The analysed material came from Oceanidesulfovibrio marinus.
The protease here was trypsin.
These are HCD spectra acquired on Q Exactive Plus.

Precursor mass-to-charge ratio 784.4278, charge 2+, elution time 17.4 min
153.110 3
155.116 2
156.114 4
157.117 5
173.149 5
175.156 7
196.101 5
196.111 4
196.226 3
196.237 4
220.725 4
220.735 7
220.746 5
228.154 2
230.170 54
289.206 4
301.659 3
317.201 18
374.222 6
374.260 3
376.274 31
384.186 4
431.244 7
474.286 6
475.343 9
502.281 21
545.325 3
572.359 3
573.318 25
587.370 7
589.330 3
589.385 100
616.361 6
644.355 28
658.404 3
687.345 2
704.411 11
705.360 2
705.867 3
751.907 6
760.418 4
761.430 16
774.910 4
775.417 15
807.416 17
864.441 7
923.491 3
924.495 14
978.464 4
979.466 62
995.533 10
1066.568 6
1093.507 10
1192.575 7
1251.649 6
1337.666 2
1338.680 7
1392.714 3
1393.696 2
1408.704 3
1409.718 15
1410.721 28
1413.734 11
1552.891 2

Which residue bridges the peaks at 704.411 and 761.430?
The residue matching the gap of 57.019 is glycine (G), residue mass 57.021.

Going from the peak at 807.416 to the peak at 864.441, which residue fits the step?
The peaks are 57.025 apart, matching glycine (G) with residue mass 57.021.

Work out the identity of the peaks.
whole tag: 230.170
a1: 289.206
b1: 317.201
b2: 374.222
y1: 376.274
b3: 431.244
a4: 474.286
y2: 475.343
b4: 502.281
a5: 545.325
y3-NH3: 572.359
b5: 573.318
y3: 589.385
a6: 616.361
b6: 644.355
y4: 704.411
y5: 761.430
precursor-H2O++: 775.417
b7: 807.416
b8: 864.441
y6: 924.495
b9: 979.466
y7: 995.533
y8: 1066.568
b10: 1093.507
b11: 1192.575
y11: 1251.649

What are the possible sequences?
(tmt)-SGGAAAYGDNVK(tmt)
Probability correct: 0.99

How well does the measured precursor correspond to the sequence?
Error +0.2 ppm vs. calculated m/z 784.4277.

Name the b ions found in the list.
b1, b2, b3, b4, b5, b6, b7, b8, b9, b10 and b11.

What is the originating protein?
Branched-chain amino acid ABC transporter substrate-binding protein (E8L03_05720, A0ABX6NFS6), residues 36 to 47 (shared; other genes: 1).

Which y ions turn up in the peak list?
y1, y2, y3, y4, y5, y6, y7, y8 and y11.